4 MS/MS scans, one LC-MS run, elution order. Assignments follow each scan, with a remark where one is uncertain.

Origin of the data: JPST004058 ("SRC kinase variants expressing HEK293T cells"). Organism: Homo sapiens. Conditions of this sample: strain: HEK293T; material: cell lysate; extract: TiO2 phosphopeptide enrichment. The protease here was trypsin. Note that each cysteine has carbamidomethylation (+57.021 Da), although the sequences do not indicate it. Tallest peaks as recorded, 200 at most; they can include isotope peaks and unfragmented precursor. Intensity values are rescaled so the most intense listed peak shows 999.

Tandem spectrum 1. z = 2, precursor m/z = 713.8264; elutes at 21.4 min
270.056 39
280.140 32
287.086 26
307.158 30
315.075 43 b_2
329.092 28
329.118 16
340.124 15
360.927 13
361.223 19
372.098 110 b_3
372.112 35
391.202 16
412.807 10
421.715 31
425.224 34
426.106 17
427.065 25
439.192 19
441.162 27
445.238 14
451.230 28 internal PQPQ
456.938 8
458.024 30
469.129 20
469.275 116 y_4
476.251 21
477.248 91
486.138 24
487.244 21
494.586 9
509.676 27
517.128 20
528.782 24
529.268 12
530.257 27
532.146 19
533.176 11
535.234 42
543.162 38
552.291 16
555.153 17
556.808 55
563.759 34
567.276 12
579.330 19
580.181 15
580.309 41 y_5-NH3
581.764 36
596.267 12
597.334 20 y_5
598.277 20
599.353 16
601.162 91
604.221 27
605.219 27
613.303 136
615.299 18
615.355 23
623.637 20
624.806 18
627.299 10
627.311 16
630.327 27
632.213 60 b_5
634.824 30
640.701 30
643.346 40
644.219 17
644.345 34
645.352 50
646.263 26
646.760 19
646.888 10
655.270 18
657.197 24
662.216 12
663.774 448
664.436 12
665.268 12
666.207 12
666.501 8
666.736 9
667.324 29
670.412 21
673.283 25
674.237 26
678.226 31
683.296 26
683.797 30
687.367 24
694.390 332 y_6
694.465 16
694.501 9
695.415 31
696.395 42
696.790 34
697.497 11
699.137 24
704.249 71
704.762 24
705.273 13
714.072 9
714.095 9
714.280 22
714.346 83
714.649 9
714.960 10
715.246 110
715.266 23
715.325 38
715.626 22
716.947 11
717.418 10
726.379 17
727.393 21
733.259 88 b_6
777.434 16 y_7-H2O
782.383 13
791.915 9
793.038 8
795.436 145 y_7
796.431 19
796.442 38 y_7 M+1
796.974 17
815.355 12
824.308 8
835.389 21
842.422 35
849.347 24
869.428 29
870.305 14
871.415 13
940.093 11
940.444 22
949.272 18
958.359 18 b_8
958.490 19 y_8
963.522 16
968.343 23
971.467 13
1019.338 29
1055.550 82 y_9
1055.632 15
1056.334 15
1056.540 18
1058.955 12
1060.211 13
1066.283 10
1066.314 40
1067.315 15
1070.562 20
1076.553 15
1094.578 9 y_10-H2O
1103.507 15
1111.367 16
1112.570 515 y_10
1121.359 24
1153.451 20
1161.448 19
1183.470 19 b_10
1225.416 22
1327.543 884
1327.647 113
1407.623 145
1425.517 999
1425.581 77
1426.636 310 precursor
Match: AY[Phospho]GPYTPQPQPK (99%)
Explained intensity: 25%
Neutral mass: 1425.638 Da

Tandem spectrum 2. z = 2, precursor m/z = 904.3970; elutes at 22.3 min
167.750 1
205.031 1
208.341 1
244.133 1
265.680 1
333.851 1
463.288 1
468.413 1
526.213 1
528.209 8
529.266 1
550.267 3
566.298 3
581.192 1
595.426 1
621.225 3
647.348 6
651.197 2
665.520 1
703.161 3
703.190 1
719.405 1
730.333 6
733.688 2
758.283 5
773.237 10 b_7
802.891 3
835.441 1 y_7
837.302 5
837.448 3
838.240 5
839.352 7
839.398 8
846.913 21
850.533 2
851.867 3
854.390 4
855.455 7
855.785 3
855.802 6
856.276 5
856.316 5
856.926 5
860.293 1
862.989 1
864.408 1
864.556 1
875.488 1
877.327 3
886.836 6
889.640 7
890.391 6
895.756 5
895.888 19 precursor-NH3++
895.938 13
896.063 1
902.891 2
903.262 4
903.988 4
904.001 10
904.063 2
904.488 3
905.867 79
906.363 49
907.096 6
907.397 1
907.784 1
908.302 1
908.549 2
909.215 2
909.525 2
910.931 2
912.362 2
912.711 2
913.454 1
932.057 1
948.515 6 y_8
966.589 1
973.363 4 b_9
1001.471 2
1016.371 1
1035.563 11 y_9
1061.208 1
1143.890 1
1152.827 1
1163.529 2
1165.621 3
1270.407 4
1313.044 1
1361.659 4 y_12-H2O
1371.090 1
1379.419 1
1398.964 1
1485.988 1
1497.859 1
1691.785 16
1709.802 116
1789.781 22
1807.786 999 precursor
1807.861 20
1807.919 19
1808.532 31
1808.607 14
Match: S[Phospho]SSSSQESLNRPFSSK (15%); else SS[Phospho]SSSQESLNRPFSSK (10%); else SSS[Phospho]SSQESLNRPFSSK (10%); else SSSS[Phospho]SQESLNRPFSSK (10%)
The peaks do not settle the modification site.
Neutral mass: 1806.779 Da

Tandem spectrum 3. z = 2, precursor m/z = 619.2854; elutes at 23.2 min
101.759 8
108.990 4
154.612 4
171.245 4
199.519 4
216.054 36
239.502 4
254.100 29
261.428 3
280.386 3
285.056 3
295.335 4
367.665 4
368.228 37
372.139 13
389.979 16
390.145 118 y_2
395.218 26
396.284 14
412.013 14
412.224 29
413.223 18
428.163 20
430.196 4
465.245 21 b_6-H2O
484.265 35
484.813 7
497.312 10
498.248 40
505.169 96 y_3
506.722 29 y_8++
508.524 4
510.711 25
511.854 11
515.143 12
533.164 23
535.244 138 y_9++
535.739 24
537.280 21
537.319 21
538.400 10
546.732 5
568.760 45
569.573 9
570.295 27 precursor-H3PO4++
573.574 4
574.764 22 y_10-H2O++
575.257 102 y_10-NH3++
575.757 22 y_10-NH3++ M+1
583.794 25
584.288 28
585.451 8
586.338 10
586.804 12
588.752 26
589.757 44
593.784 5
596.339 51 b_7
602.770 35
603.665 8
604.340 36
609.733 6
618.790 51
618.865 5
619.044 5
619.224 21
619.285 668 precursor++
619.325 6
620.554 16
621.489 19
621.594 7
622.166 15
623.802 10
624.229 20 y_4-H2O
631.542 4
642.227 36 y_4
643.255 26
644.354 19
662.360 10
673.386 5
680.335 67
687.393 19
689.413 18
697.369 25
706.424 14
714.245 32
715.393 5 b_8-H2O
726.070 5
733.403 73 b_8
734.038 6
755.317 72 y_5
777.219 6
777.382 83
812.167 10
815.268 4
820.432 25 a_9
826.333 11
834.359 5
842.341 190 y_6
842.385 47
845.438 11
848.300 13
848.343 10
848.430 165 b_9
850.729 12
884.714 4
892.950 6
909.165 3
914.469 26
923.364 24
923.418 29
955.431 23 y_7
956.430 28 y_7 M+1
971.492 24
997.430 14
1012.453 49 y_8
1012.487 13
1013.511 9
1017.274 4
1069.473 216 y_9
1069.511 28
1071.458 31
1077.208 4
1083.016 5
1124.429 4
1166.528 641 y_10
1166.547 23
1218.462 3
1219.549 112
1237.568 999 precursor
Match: APGGLSLHDY[Phospho]K (99%)
Explained intensity: 68%
Neutral mass: 1236.556 Da

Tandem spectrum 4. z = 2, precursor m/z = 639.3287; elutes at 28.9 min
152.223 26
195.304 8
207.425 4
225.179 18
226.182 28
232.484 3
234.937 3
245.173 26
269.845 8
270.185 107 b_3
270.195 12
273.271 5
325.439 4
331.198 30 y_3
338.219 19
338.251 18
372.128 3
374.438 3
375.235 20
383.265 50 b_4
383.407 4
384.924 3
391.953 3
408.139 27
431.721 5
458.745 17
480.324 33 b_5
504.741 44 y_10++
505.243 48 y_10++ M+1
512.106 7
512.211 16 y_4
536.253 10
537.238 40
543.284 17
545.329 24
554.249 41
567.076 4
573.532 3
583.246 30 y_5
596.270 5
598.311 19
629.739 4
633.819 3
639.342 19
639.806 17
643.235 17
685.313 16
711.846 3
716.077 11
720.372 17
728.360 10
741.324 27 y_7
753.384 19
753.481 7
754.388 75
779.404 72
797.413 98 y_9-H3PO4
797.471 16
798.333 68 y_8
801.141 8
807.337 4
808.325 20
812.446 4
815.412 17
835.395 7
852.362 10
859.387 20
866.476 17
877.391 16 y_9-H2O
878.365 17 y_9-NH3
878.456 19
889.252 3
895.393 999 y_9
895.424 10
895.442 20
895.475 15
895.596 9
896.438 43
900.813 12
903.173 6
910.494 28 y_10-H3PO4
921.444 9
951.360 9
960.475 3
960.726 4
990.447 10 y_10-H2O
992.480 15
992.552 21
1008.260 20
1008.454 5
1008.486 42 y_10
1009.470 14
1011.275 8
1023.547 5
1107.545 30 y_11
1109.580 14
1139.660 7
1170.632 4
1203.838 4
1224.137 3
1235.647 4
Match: AVVLPGGTAT[Phospho]SPK (70%); else AVVLPGGTATS[Phospho]PK (25%)
The peaks do not settle the modification site.
Neutral mass: 1276.643 Da